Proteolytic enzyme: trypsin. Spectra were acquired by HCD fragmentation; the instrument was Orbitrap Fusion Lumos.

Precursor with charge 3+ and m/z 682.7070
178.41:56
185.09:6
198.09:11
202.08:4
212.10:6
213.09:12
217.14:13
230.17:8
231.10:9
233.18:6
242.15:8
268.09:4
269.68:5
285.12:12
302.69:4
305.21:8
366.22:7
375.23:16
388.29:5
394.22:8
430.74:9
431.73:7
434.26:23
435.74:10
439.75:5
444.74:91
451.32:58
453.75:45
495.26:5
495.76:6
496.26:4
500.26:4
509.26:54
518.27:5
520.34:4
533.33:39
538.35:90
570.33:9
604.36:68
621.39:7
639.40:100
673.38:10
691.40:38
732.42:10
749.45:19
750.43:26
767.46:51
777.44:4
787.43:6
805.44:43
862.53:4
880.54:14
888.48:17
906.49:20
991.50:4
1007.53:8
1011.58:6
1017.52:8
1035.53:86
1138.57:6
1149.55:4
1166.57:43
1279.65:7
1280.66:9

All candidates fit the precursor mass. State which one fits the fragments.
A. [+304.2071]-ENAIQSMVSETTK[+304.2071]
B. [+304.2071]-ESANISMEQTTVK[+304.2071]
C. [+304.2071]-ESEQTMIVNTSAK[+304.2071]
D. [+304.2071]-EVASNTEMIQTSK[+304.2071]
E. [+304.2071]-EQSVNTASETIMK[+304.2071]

[+304.2071]-EVASNTEMIQTSK[+304.2071], listed as D. Per candidate, the matched b and y ions number 3 for A, 5 for B, 2 for C, 16 for D and 2 for E.

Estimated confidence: 99%
Annotated peaks:
internal SN 202.08
internal TE-H2O 213.09
internal TE 231.10
internal IQ 242.15
y2²⁺ 269.68
whole tag 305.21
y4-H2O²⁺ 375.23
b1 434.26
y1 451.32
y2-H2O 520.34
b2 533.33
y2 538.35
b3 604.36
y3-H2O 621.39
y3 639.40
b4-H2O 673.38
b4 691.40
y4-H2O 749.45
y4-NH3 750.43
y4 767.46
a5 777.44
b5-H2O 787.43
b5 805.44
y5-H2O 862.53
y5 880.54
b6-H2O 888.48
b6 906.49
a7 1007.53
y6 1011.58
b7-H2O 1017.52
b7 1035.53
a8 1138.57
b8-NH3 1149.55
b8 1166.57
b9 1279.65
b9+i 1280.66